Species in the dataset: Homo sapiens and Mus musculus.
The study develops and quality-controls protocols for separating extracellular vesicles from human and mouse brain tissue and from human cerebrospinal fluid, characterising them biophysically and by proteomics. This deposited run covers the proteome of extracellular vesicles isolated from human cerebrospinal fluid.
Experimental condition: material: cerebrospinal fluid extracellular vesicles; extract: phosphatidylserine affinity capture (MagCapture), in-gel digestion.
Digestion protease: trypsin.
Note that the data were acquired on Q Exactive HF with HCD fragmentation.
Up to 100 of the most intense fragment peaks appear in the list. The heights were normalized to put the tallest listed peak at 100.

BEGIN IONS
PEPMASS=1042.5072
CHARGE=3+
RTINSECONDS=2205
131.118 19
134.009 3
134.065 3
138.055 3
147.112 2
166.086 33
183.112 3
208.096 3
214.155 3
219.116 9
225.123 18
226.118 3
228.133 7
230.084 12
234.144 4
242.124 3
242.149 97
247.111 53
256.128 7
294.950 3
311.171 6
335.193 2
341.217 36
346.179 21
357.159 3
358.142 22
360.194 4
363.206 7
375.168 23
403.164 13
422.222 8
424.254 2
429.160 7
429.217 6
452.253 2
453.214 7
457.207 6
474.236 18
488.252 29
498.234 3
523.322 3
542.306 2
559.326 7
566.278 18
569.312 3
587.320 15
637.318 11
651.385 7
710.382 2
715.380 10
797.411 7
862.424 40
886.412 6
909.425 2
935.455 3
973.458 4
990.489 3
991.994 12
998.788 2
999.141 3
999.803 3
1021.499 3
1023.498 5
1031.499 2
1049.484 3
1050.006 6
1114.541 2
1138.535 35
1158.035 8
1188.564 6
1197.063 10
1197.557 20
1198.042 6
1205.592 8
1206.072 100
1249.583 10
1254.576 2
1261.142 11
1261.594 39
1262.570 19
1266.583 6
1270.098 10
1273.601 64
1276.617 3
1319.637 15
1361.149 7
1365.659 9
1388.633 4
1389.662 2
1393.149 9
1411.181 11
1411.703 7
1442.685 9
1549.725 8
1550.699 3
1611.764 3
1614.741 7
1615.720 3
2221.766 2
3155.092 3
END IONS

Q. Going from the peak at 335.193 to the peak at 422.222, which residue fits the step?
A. For a gap of 87.029, the match is serine (S), with residue mass 87.032.

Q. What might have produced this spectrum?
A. IQVM(+15.99)VQPSEDIVRPEN(+0.98)GPEQPQAGSSTSK, probability 0.98

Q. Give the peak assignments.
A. 147.112 = y1, 214.155 = a2, 219.116 = VM(+15.99)-28 internal, 225.123 = b2-17, 226.118 = QP internal, 228.133 = QV internal, 234.144 = y2, 242.149 = b2, 247.111 = VM(+15.99) internal, 335.193 = y3, 341.217 = b3, 346.179 = VM(+15.99)V internal, 375.168 = QVM(+15.99) internal, 422.222 = y4, 424.254 = b4-64, 429.160 = PSED internal, 474.236 = QVM(+15.99)V internal, 488.252 = b4, 523.322 = b5-64, 559.326 = a5, 566.278 = y6, 569.312 = b5-18, 587.320 = b5, 637.318 = y7, 651.385 = b6-64, 715.380 = b6, 862.424 = y9, 935.455 = y18(2+), 973.458 = y10-17, 990.489 = y10, 991.994 = y19(2+), 1197.063 = y23-18(2+), 1197.557 = y23-17(2+), 1206.072 = y23(2+), 1261.594 = y24-17(2+), 1270.098 = y24(2+), 1273.601 = y13, 1319.637 = y25(2+), 1361.149 = y26-64(2+), 1388.633 = y14, 1393.149 = y26(2+), 1442.685 = y27(2+), 1614.741 = y16

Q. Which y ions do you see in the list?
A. y1, y2, y3, y4, y6, y7, y9, y10, y13, y14, y16, y18, y19, y23, y24, y25, y26 and y27.